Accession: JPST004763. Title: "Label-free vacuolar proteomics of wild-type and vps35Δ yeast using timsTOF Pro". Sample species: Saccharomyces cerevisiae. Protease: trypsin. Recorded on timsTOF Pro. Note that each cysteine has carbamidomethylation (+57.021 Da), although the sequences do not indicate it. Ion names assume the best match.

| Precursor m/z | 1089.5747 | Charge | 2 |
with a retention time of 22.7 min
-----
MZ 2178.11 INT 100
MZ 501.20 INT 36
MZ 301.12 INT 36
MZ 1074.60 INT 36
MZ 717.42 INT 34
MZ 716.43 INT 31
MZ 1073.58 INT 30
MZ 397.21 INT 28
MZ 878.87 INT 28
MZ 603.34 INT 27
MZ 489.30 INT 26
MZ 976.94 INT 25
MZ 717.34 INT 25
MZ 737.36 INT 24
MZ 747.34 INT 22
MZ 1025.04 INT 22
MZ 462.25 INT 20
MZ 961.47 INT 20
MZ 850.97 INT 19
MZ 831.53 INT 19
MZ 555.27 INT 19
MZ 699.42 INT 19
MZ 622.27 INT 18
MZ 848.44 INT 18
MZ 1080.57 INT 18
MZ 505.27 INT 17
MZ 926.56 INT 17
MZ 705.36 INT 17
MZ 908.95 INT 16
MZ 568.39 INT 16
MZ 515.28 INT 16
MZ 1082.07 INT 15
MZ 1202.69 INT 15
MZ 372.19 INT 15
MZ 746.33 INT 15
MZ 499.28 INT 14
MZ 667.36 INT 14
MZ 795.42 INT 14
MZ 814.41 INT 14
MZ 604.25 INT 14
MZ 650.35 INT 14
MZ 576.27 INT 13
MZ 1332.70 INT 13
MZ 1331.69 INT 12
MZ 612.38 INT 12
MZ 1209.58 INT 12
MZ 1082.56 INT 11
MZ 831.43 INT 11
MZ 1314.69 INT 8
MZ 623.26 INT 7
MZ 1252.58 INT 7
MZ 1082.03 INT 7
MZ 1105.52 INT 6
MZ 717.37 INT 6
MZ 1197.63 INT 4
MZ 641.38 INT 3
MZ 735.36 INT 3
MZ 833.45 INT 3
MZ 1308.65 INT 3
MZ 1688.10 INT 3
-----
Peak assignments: 489.30 y4; 603.34 y5; 716.43 y6; 926.56 y8; 1073.58 y9; 1025.04 y17 2+; 622.27 b5; 735.36 b6; 848.44 b7; 1252.58 b10; 699.42 y6-NH3; 604.25 b5-H2O; 717.34 b6-H2O; 1080.57 precursor-H2O 2+
ID: ELTYDLLQEM(+15.99)PLLNQTIK (confident)
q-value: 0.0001 | From protein: Lanosterol 14-alpha demethylase CYP51 (ERG11, P10614) | Protein positions: 354-371 | Protein's organism: Saccharomyces cerevisiae | Measured neutral mass: 2177.135 Da | Order not fixed by the main ion series: L2-D5, Q8-E9, P11-L12, Q15-K18